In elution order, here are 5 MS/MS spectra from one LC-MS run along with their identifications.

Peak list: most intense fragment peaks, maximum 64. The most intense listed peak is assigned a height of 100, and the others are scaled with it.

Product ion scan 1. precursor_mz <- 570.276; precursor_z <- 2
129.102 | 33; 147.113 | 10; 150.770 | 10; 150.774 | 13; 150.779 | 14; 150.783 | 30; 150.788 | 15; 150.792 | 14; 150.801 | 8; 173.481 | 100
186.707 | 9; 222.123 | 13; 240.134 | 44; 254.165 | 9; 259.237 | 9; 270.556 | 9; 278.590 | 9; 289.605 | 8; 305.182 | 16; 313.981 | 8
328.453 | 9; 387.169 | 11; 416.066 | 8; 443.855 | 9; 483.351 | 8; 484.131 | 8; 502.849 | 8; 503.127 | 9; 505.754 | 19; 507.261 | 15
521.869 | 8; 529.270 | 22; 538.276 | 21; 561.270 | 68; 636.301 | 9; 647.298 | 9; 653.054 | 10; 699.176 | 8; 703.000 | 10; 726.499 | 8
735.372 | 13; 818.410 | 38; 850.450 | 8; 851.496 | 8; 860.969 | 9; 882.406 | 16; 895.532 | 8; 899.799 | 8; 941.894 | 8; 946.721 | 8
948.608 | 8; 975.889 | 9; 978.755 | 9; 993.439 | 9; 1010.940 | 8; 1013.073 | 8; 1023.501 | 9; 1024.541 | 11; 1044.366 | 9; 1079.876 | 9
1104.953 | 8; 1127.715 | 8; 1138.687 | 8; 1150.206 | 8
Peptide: EKM[+15.9949]VEMASAK
Est. probability: 0.99
Formula: C46H82N12O17S2 | Theoretical neutral mass: 1138.5362 Da | Backbone bonds with an ion: 7 of 9
Peak assignments:
129.102 | 33 (y1-H2O); 147.113 | 10 (y1); 150.770 | 10 (none); 150.774 | 13 (none); 150.779 | 14 (none); 150.783 | 30 (none); 150.788 | 15 (none); 150.792 | 14 (none); 150.801 | 8 (none); 173.481 | 100 (none)
186.707 | 9 (none); 222.123 | 13 (none); 240.134 | 44 (b2-H2O); 254.165 | 9 (none); 259.237 | 9 (none); 270.556 | 9 (none); 278.590 | 9 (none); 289.605 | 8 (none); 305.182 | 16 (y3); 313.981 | 8 (none)
328.453 | 9 (none); 387.169 | 11 (b3-H2O); 416.066 | 8 (none); 443.855 | 9 (none); 483.351 | 8 (none); 484.131 | 8 (none); 502.849 | 8 (none); 503.127 | 9 (none); 505.754 | 19 (y9^2+); 507.261 | 15 (y5)
521.869 | 8 (none); 529.270 | 22 (none); 538.276 | 21 (p-CH4SO^2+); 561.270 | 68 (p-H2O^2+); 636.301 | 9 (y6); 647.298 | 9 (none); 653.054 | 10 (none); 699.176 | 8 (none); 703.000 | 10 (none); 726.499 | 8 (none)
735.372 | 13 (y7); 818.410 | 38 (y8-CH4SO); 850.450 | 8 (none); 851.496 | 8 (none); 860.969 | 9 (none); 882.406 | 16 (y8); 895.532 | 8 (none); 899.799 | 8 (none); 941.894 | 8 (none); 946.721 | 8 (none)
948.608 | 8 (none); 975.889 | 9 (none); 978.755 | 9 (none); 993.439 | 9 (b9); 1010.940 | 8 (none); 1013.073 | 8 (none); 1023.501 | 9 (none); 1024.541 | 11 (none); 1044.366 | 9 (none); 1079.876 | 9 (none)
1104.953 | 8 (none); 1127.715 | 8 (none); 1138.687 | 8 (none); 1150.206 | 8 (none)

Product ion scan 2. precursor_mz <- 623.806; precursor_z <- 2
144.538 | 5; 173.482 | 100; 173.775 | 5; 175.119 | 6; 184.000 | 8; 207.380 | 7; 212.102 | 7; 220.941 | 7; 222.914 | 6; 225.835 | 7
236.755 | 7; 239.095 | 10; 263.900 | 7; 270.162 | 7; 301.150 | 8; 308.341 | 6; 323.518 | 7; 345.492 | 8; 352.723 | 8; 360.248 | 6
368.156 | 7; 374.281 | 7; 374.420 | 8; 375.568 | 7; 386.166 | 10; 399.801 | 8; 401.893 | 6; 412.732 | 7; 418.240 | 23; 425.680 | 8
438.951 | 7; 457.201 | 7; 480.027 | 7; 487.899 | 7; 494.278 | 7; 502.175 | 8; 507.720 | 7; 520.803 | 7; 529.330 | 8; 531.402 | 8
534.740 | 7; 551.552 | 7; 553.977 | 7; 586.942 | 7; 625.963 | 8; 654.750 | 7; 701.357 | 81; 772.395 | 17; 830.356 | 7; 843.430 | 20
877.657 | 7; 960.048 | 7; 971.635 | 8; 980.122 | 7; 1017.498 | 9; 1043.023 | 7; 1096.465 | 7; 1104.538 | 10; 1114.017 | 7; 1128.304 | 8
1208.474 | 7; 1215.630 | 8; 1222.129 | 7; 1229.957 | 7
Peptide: AASSSAAPADSGVR
Est. probability: 0.99
Formula: C49H83N17O21 | Theoretical neutral mass: 1245.5949 Da | Backbone bonds with an ion: 7 of 13
Peak assignments:
144.538 | 5 (none); 173.482 | 100 (none); 173.775 | 5 (none); 175.119 | 6 (y1); 184.000 | 8 (none); 207.380 | 7 (none); 212.102 | 7 (b3-H2O); 220.941 | 7 (none); 222.914 | 6 (none); 225.835 | 7 (none)
236.755 | 7 (none); 239.095 | 10 (none); 263.900 | 7 (none); 270.162 | 7 (none); 301.150 | 8 (none); 308.341 | 6 (none); 323.518 | 7 (none); 345.492 | 8 (none); 352.723 | 8 (none); 360.248 | 6 (none)
368.156 | 7 (none); 374.281 | 7 (none); 374.420 | 8 (none); 375.568 | 7 (none); 386.166 | 10 (b5-H2O); 399.801 | 8 (none); 401.893 | 6 (none); 412.732 | 7 (none); 418.240 | 23 (y4); 425.680 | 8 (none)
438.951 | 7 (none); 457.201 | 7 (b6-H2O); 480.027 | 7 (none); 487.899 | 7 (none); 494.278 | 7 (none); 502.175 | 8 (none); 507.720 | 7 (none); 520.803 | 7 (none); 529.330 | 8 (none); 531.402 | 8 (none)
534.740 | 7 (none); 551.552 | 7 (none); 553.977 | 7 (none); 586.942 | 7 (none); 625.963 | 8 (none); 654.750 | 7 (none); 701.357 | 81 (y7); 772.395 | 17 (y8); 830.356 | 7 (none); 843.430 | 20 (y9)
877.657 | 7 (none); 960.048 | 7 (none); 971.635 | 8 (none); 980.122 | 7 (none); 1017.498 | 9 (y11); 1043.023 | 7 (none); 1096.465 | 7 (none); 1104.538 | 10 (y12); 1114.017 | 7 (none); 1128.304 | 8 (none)
1208.474 | 7 (none); 1215.630 | 8 (none); 1222.129 | 7 (none); 1229.957 | 7 (none)

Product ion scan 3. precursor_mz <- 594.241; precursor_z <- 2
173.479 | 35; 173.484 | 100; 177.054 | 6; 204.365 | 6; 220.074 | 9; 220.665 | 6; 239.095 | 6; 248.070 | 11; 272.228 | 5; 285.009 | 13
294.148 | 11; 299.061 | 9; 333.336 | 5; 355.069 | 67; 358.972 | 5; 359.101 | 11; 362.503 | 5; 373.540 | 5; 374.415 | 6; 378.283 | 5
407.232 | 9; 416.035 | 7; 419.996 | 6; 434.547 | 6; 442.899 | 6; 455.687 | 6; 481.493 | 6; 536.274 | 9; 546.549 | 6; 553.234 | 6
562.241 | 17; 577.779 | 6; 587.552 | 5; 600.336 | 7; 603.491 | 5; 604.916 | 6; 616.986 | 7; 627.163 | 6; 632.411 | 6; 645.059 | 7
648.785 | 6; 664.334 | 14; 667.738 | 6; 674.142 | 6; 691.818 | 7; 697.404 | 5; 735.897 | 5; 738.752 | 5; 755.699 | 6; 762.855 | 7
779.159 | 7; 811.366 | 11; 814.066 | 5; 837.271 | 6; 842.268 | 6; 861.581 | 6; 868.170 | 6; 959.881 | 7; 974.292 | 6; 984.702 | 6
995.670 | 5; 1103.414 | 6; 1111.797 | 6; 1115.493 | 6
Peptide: C[+57.0215]SEM[+15.9949]GAELM[+15.9949]K
Est. probability: 0.90
Formula: C45H78N12O19S3 | Theoretical neutral mass: 1186.4668 Da | Backbone bonds with an ion: 6 of 9
Peak assignments:
173.479 | 35 (none); 173.484 | 100 (none); 177.054 | 6 (none); 204.365 | 6 (none); 220.074 | 9 (a2); 220.665 | 6 (none); 239.095 | 6 (none); 248.070 | 11 (b2); 272.228 | 5 (none); 285.009 | 13 (none)
294.148 | 11 (y2); 299.061 | 9 (none); 333.336 | 5 (none); 355.069 | 67 (none); 358.972 | 5 (none); 359.101 | 11 (b3-H2O); 362.503 | 5 (none); 373.540 | 5 (none); 374.415 | 6 (none); 378.283 | 5 (none)
407.232 | 9 (y3); 416.035 | 7 (none); 419.996 | 6 (none); 434.547 | 6 (none); 442.899 | 6 (none); 455.687 | 6 (none); 481.493 | 6 (none); 536.274 | 9 (y4); 546.549 | 6 (none); 553.234 | 6 (none)
562.241 | 17 (p-CH4SO^2+); 577.779 | 6 (none); 587.552 | 5 (none); 600.336 | 7 (y6-CH4SO); 603.491 | 5 (none); 604.916 | 6 (none); 616.986 | 7 (none); 627.163 | 6 (none); 632.411 | 6 (none); 645.059 | 7 (none)
648.785 | 6 (none); 664.334 | 14 (y6); 667.738 | 6 (none); 674.142 | 6 (none); 691.818 | 7 (none); 697.404 | 5 (none); 735.897 | 5 (none); 738.752 | 5 (none); 755.699 | 6 (none); 762.855 | 7 (none)
779.159 | 7 (none); 811.366 | 11 (y7); 814.066 | 5 (none); 837.271 | 6 (none); 842.268 | 6 (none); 861.581 | 6 (none); 868.170 | 6 (none); 959.881 | 7 (none); 974.292 | 6 (none); 984.702 | 6 (none)
995.670 | 5 (none); 1103.414 | 6 (none); 1111.797 | 6 (none); 1115.493 | 6 (none)

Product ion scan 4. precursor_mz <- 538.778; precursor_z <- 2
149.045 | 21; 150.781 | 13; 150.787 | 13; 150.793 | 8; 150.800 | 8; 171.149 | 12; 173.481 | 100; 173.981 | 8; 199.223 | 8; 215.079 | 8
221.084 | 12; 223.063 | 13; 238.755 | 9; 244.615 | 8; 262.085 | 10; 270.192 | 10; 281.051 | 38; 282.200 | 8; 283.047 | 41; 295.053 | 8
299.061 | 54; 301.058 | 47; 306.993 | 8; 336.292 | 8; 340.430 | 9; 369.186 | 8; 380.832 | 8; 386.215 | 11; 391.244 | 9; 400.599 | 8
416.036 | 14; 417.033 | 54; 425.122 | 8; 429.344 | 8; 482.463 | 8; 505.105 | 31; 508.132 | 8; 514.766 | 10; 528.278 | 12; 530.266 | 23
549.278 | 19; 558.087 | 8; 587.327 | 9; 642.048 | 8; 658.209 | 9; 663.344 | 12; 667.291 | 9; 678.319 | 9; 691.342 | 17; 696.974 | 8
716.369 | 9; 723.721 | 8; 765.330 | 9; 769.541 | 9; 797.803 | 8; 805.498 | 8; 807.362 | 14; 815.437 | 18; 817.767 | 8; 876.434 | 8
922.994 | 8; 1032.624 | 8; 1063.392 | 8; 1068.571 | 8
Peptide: LREEYPNR
Est. probability: 0.90
Formula: C46H73N15O15 | Theoretical neutral mass: 1075.5411 Da | Backbone bonds with an ion: 4 of 7
Peak assignments:
149.045 | 21 (none); 150.781 | 13 (none); 150.787 | 13 (none); 150.793 | 8 (none); 150.800 | 8 (none); 171.149 | 12 (none); 173.481 | 100 (none); 173.981 | 8 (none); 199.223 | 8 (none); 215.079 | 8 (none)
221.084 | 12 (none); 223.063 | 13 (none); 238.755 | 9 (none); 244.615 | 8 (none); 262.085 | 10 (none); 270.192 | 10 (b2); 281.051 | 38 (none); 282.200 | 8 (none); 283.047 | 41 (none); 295.053 | 8 (none)
299.061 | 54 (none); 301.058 | 47 (none); 306.993 | 8 (none); 336.292 | 8 (none); 340.430 | 9 (none); 369.186 | 8 (y3-NH3); 380.832 | 8 (none); 386.215 | 11 (y3); 391.244 | 9 (none); 400.599 | 8 (none)
416.036 | 14 (none); 417.033 | 54 (none); 425.122 | 8 (none); 429.344 | 8 (none); 482.463 | 8 (none); 505.105 | 31 (none); 508.132 | 8 (none); 514.766 | 10 (none); 528.278 | 12 (b4); 530.266 | 23 (p-NH3^2+)
549.278 | 19 (y4); 558.087 | 8 (none); 587.327 | 9 (none); 642.048 | 8 (none); 658.209 | 9 (none); 663.344 | 12 (a5); 667.291 | 9 (none); 678.319 | 9 (y5); 691.342 | 17 (b5); 696.974 | 8 (none)
716.369 | 9 (none); 723.721 | 8 (none); 765.330 | 9 (none); 769.541 | 9 (none); 797.803 | 8 (none); 805.498 | 8 (none); 807.362 | 14 (y6); 815.437 | 18 (none); 817.767 | 8 (none); 876.434 | 8 (none)
922.994 | 8 (none); 1032.624 | 8 (none); 1063.392 | 8 (none); 1068.571 | 8 (none)

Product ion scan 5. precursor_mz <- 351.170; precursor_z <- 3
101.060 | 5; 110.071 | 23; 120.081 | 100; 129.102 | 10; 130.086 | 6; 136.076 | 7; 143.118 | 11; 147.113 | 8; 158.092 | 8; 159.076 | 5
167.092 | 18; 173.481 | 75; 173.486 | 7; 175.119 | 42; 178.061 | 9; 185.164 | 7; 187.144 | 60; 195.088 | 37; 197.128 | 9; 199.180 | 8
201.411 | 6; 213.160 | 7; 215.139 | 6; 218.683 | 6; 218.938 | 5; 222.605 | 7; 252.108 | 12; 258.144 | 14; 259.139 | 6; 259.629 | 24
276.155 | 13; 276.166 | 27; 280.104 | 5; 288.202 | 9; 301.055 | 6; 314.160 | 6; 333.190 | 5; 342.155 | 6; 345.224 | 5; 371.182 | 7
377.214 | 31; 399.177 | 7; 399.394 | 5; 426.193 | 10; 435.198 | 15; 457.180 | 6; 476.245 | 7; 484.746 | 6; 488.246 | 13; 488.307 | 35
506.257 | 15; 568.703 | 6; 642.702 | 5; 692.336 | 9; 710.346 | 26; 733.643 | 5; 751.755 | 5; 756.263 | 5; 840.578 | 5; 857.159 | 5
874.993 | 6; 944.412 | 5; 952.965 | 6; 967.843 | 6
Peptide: FGHGFETTR
Est. probability: 0.99
Formula: C47H66N14O14 | Theoretical neutral mass: 1050.4883 Da | Backbone bonds with an ion: 6 of 8
Peak assignments:
101.060 | 5 (none); 110.071 | 23 (imm. H); 120.081 | 100 (imm. F); 129.102 | 10 (none); 130.086 | 6 (none); 136.076 | 7 (none); 143.118 | 11 (none); 147.113 | 8 (none); 158.092 | 8 (y1-NH3); 159.076 | 5 (none)
167.092 | 18 (none); 173.481 | 75 (none); 173.486 | 7 (none); 175.119 | 42 (y1); 178.061 | 9 (none); 185.164 | 7 (none); 187.144 | 60 (none); 195.088 | 37 (none); 197.128 | 9 (none); 199.180 | 8 (none)
201.411 | 6 (none); 213.160 | 7 (none); 215.139 | 6 (none); 218.683 | 6 (none); 218.938 | 5 (none); 222.605 | 7 (none); 252.108 | 12 (internal GHG); 258.144 | 14 (none); 259.139 | 6 (y2-NH3); 259.629 | 24 (none)
276.155 | 13 (none); 276.166 | 27 (y2); 280.104 | 5 (none); 288.202 | 9 (none); 301.055 | 6 (none); 314.160 | 6 (a3); 333.190 | 5 (none); 342.155 | 6 (b3); 345.224 | 5 (none); 371.182 | 7 (a4)
377.214 | 31 (y3); 399.177 | 7 (b4); 399.394 | 5 (none); 426.193 | 10 (none); 435.198 | 15 (none); 457.180 | 6 (none); 476.245 | 7 (none); 484.746 | 6 (none); 488.246 | 13 (y4-H2O); 488.307 | 35 (none)
506.257 | 15 (y4); 568.703 | 6 (none); 642.702 | 5 (none); 692.336 | 9 (y6-H2O); 710.346 | 26 (y6); 733.643 | 5 (none); 751.755 | 5 (none); 756.263 | 5 (none); 840.578 | 5 (none); 857.159 | 5 (none)
874.993 | 6 (none); 944.412 | 5 (none); 952.965 | 6 (none); 967.843 | 6 (none)

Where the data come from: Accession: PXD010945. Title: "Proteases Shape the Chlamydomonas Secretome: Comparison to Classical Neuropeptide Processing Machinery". Organism(s): Chlamydomonas reinhardtii. Soluble secretome of mating Chlamydomonas reinhardtii gametes (plus and minus mixed) was analysed to find proteases and cleaved extracellular matrix proteins such as pherophorins. Proteins were fractionated by SDS-PAGE gel slices and identified by LC-MS/MS. Runs are replicate secretome preparations without a comparison between conditions. Conditions of this sample: material: soluble secretome of mating gametes; extract: SDS-PAGE gel slice, tryptic digest. Protease used: trypsin. Precursors were fragmented using HCD; instrument: Orbitrap Fusion.